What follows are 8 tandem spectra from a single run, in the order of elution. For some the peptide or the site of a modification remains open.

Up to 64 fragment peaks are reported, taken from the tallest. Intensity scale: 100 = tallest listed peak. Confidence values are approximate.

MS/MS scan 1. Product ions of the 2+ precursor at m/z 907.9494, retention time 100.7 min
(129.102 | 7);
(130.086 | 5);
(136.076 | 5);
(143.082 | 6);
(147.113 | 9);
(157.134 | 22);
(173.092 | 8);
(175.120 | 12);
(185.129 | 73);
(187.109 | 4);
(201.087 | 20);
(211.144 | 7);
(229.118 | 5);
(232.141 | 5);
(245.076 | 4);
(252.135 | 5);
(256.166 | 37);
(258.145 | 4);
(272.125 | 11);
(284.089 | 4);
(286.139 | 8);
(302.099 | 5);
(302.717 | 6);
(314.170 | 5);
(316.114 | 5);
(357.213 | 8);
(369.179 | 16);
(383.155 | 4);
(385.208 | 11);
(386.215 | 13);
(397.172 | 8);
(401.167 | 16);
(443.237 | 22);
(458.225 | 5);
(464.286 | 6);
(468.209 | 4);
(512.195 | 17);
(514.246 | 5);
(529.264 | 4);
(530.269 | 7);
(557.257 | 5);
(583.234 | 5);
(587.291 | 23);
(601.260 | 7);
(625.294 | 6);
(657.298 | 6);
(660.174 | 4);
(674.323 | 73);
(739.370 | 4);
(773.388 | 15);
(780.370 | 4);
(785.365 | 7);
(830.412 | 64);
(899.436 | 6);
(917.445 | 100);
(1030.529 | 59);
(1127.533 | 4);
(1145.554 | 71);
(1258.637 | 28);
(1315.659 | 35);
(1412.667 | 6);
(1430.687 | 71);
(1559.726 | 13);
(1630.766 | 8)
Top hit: LAAEN(+0.98)GLDLSGVSGSGPGGR [99%]
Explained intensity: 86%
Species: Caenorhabditis elegans
Identified fragments:
- internal-AA, 143.082
- a2, 157.134
- internal-AE-CO, 173.092
- y1, 175.120
- b2, 185.129
- internal-VS, 187.109
- internal-AE, 201.087
- internal-LD, 229.118
- y2, 232.141
- internal-EN(+0.98), 245.076
- b3, 256.166
- internal-LSG, 258.145
- internal-AAE, 272.125
- internal-EN(+0.98)G-H2O, 284.089
- internal-N(+0.98)GL, 286.139
- internal-EN(+0.98)G, 302.099
- internal-AEN(+0.98), 316.114
- a4, 357.213
- b4, 385.208
- y4, 386.215
- internal-N(+0.98)GLD, 401.167
- y5, 443.237
- a6, 529.264
- y6, 530.269
- b6, 557.257
- y7, 587.291
- y8-NH3, 657.298
- y8, 674.323
- y9, 773.388
- y17++, 780.370
- b8, 785.365
- y10, 830.412
- parent-NH3++, 899.436
- y11, 917.445
- y12, 1030.529
- y13, 1145.554
- y14, 1258.637
- y15, 1315.659
- b16-NH3, 1412.667
- y16, 1430.687
- y17, 1559.726
- y18, 1630.766

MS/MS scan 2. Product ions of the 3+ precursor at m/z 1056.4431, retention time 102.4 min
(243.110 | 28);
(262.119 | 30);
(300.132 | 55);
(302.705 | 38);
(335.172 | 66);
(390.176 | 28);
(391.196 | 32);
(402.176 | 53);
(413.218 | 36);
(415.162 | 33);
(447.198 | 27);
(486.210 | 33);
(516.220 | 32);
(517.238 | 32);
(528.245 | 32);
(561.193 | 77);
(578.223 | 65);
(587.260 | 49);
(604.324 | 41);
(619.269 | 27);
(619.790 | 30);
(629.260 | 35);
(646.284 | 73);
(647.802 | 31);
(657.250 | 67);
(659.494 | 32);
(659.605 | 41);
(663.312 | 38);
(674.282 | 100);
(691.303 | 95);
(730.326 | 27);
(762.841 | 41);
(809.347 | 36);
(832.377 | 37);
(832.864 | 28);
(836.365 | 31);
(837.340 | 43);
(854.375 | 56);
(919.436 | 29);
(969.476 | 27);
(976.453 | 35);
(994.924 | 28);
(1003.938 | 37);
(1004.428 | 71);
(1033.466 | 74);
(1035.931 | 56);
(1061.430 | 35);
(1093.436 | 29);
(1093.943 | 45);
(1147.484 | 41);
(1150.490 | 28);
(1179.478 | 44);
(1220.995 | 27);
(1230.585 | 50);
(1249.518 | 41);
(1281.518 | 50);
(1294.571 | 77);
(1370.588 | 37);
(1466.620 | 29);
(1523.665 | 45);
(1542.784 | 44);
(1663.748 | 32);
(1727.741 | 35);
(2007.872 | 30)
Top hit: TGGFGGGAGFGNN(+0.98)GGNDGFGGDGGFGGGEERGPM(+15.99)K via the M+2 peak [90%]
Explained intensity: 36%
Species: Caenorhabditis elegans
Identified fragments:
- internal-GGGA, 243.110
- internal-GGF, 262.119
- y3, 391.196
- b5-H2O, 402.176
- b7-H2O, 516.220
- y10++, 517.238
- b8-H2O, 587.260
- y5, 604.324
- y13++, 647.802
- b10, 809.347
- y8, 919.436
- y10-CH4SO, 969.476
- y9, 976.453
- y22-CH4SO++, 1003.938
- y10, 1033.466
- y22++, 1035.931
- y23++, 1093.436
- y23++ isotope, 1093.943
- y24++, 1150.490
- y13-CH4SO, 1230.585
- y13, 1294.571
- y15, 1466.620
- y16, 1523.665
- y18-CH4SO, 1663.748
- y18, 1727.741

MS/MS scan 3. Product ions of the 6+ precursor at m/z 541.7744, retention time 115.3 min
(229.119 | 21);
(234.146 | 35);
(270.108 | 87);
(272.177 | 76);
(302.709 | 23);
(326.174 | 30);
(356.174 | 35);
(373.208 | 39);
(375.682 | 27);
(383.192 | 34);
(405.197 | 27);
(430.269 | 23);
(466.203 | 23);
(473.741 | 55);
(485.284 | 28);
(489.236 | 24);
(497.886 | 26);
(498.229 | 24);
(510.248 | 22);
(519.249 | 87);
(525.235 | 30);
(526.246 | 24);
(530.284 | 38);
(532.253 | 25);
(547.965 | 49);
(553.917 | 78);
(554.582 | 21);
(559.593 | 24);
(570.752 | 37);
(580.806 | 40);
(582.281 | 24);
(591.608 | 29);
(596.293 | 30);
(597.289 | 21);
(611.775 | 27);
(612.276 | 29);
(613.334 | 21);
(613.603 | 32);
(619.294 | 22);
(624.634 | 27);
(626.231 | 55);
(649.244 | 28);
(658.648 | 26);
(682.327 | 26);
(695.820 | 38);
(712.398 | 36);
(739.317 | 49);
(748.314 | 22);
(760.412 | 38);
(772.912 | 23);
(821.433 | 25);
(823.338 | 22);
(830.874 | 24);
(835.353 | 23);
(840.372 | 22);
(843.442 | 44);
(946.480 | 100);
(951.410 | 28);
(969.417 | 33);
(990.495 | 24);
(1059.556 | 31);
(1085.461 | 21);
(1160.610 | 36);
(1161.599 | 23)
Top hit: N(+0.98)VPAHC(+57.02)SPAFRDIHPGDLVTIGEC(+57.02)RPLSK via the M+1 peak [85%]; else none of these [15%]
Explained intensity: 27%
Species: Caenorhabditis elegans
Identified fragments:
- y2, 234.146
- internal-PGD, 270.108
- b4, 383.192
- y8++, 473.741
- y9++, 530.284
- y15+++, 547.965
- y10++, 580.806
- y6, 760.412
- y14++, 772.912
- y15++, 821.433
- y8, 946.480
- y9, 1059.556
- y10, 1160.610

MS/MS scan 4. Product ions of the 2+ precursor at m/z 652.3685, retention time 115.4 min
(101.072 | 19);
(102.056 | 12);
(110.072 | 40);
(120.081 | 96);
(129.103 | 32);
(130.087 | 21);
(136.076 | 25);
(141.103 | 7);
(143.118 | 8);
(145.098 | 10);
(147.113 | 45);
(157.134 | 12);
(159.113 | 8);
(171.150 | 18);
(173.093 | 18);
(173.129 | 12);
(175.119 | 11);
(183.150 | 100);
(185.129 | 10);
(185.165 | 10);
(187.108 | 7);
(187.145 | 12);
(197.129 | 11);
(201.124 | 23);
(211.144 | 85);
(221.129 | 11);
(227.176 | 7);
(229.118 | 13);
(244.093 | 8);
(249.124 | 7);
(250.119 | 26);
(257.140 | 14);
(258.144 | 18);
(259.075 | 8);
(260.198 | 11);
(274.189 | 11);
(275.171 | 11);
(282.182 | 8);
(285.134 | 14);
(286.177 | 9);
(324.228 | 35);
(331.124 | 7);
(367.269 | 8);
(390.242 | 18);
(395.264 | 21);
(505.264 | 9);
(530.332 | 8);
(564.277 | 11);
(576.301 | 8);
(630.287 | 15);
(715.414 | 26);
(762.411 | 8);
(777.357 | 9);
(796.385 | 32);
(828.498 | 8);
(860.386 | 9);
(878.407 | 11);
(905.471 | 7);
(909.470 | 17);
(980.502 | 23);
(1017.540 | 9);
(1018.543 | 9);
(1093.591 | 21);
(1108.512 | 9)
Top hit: PLLAIGYADGSVK [99%]
Explained intensity: 43%
Species: Caenorhabditis elegans
Identified fragments:
- y1-H2O, 129.103
- y1-NH3, 130.087
- immonium Y, 136.076
- y1, 147.113
- a2, 183.150
- b2, 211.144
- internal-ADG, 244.093
- b3, 324.228
- internal-ADGS, 331.124
- a4, 367.269
- b4, 395.264
- y5, 505.264
- y6, 576.301
- y8, 796.385
- y9, 909.470
- y10, 980.502
- y11, 1093.591

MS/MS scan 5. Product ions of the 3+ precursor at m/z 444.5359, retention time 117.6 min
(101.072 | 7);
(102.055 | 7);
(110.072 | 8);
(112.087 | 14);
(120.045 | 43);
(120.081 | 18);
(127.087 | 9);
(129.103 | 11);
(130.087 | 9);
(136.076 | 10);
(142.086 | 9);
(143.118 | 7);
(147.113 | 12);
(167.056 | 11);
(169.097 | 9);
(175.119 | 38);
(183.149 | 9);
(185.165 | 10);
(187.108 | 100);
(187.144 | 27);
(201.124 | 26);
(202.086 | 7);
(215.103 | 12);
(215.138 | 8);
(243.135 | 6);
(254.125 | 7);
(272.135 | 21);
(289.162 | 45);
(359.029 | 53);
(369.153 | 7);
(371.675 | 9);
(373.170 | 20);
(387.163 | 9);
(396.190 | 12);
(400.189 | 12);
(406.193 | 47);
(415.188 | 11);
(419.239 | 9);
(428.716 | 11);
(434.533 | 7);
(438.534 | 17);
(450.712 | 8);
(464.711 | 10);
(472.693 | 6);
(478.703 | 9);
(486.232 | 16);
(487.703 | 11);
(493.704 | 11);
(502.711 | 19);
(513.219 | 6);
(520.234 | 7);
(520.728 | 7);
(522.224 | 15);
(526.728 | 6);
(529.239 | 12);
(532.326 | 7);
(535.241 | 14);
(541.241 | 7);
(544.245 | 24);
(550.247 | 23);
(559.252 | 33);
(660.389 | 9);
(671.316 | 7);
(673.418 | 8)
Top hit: no peptide assigned

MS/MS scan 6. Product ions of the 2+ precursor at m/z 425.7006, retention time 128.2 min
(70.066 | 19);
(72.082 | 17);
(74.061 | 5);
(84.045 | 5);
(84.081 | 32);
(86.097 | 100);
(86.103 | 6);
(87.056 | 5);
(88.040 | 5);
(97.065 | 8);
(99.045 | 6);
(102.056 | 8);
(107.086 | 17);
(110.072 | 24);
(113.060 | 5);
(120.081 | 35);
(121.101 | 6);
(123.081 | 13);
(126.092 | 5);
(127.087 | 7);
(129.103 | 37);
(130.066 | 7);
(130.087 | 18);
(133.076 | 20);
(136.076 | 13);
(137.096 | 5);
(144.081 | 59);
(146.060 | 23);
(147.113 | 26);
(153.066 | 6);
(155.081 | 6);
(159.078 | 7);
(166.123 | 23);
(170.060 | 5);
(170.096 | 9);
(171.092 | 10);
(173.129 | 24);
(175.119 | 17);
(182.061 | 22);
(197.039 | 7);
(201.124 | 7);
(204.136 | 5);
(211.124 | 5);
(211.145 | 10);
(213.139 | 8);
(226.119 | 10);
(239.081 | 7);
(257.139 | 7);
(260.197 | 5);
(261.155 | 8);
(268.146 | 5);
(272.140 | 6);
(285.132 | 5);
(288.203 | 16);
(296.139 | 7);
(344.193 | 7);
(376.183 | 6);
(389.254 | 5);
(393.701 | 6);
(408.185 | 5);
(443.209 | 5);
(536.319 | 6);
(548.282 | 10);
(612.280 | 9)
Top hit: SAHFM(+15.99)NK [60%]; else none of these [40%]
Identified fragments:
- immonium K-NH3, 84.081
- immonium N, 87.056
- immonium H, 110.072
- immonium F, 120.081
- y1-H2O, 129.103
- y1-NH3, 130.087
- y1, 147.113
- b2, 159.078
- y2, 261.155
- b3, 296.139
- y3-CH4SO, 344.193
- parent-CH4SO++, 393.701
- y3, 408.185
- b4, 443.209

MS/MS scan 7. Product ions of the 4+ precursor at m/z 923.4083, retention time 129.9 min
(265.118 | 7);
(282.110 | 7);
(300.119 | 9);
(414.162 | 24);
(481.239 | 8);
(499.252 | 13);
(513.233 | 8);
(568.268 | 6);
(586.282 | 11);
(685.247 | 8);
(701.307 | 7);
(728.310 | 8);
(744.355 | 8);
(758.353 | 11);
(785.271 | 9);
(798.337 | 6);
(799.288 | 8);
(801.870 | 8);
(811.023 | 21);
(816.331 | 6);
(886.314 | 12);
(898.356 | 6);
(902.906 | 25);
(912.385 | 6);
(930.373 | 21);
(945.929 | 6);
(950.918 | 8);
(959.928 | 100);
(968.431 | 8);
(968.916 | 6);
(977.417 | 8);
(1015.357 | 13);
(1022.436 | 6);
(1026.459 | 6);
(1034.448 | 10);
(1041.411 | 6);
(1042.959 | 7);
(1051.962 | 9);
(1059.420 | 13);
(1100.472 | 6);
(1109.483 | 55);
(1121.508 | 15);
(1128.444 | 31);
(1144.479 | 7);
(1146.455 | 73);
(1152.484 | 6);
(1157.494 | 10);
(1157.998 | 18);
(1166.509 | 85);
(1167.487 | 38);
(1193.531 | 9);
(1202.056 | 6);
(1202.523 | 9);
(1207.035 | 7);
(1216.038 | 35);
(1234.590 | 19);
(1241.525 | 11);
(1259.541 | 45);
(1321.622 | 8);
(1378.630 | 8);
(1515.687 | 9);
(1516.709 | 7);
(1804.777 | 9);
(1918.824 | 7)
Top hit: TYDDEIREVISGHSSDNPSDNVISENDDSHTEL via the M+1 peak [99%]
Explained intensity: 80%
Species: Caenorhabditis elegans
Identified fragments:
- b2, 265.118
- internal-PSD-H2O, 282.110
- internal-PSD, 300.119
- internal-SDNP, 414.162
- y4-H2O, 481.239
- y4, 499.252
- y5-H2O, 568.268
- y5, 586.282
- y6, 701.307
- y13-NH3++, 728.310
- b13++, 758.353
- y7-H2O, 798.337
- b14++, 801.870
- b22+++, 811.023
- y7, 816.331
- b16++, 902.906
- y8-H2O, 912.385
- y8, 930.373
- b17-H2O++, 950.918
- b17++, 959.928
- b8, 1022.436
- y9-H2O, 1041.411
- b19-H2O++, 1042.959
- b19++, 1051.962
- y9, 1059.420
- b20-H2O++, 1100.472
- b20++, 1109.483
- b9, 1121.508
- y10-H2O, 1128.444
- y10, 1146.455
- b21-H2O++, 1157.494
- b21-NH3++, 1157.998
- b21++, 1166.509
- b22-H2O++, 1207.035
- b22++, 1216.038
- b10, 1234.590
- y11-H2O, 1241.525
- y11, 1259.541
- b11, 1321.622
- b12, 1378.630
- b13, 1515.687
- b16, 1804.777
- b17, 1918.824

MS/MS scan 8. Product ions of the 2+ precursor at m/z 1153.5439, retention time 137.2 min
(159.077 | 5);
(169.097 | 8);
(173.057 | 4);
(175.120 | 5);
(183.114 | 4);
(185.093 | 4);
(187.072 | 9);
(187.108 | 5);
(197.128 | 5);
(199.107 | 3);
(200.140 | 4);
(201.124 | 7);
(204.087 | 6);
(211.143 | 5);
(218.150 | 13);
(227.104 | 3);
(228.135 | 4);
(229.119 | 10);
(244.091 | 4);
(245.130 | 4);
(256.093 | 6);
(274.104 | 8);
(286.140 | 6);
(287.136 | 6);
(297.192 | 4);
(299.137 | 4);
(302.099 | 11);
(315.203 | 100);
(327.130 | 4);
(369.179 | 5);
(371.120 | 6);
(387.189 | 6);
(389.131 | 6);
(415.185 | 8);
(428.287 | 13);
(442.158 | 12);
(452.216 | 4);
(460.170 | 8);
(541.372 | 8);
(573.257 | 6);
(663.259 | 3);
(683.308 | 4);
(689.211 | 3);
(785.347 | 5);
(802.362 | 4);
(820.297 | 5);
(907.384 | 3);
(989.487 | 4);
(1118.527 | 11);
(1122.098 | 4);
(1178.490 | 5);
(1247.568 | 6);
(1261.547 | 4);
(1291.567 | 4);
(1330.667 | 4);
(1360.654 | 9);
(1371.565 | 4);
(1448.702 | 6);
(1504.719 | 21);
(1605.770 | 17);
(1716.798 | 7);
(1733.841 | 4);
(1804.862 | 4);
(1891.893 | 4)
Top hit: IDGESAQTGSLEEDW(+31.99)DLLPAK [85%]; else none of these [15%]
Explained intensity: 72%
Species: Caenorhabditis elegans
Identified fragments:
- internal-SA, 159.077
- internal-PA, 169.097
- internal-DG, 173.057
- internal-GE, 187.072
- y2-H2O, 200.140
- a2, 201.124
- internal-LP, 211.143
- y2, 218.150
- b2, 229.119
- internal-GES-H2O, 256.093
- internal-GES, 274.104
- b3, 286.140
- internal-SAQ, 287.136
- y3-H2O, 297.192
- internal-DGE, 302.099
- y3, 315.203
- a4, 387.189
- internal-DGES, 389.131
- b4, 415.185
- y4, 428.287
- y5, 541.372
- b6, 573.257
- b7-H2O, 683.308
- b8, 802.362
- y8, 989.487
- y9, 1118.527
- y10, 1247.568
- y11, 1360.654
- y13, 1504.719
- y14, 1605.770
- y15-NH3, 1716.798
- y15, 1733.841
- y16, 1804.862
- y17, 1891.893

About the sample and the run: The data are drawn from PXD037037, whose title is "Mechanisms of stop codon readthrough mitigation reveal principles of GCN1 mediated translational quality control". Organisms in this study: Caenorhabditis elegans and Homo sapiens. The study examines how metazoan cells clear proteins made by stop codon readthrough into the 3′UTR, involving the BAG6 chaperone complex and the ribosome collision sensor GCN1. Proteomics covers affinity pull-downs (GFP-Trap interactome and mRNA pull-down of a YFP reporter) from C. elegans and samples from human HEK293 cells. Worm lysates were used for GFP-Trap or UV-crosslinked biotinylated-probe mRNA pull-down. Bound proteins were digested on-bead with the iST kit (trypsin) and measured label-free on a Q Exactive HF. Proteins were digested with trypsin. Spectra were recorded on Q Exactive HF using HCD fragmentation.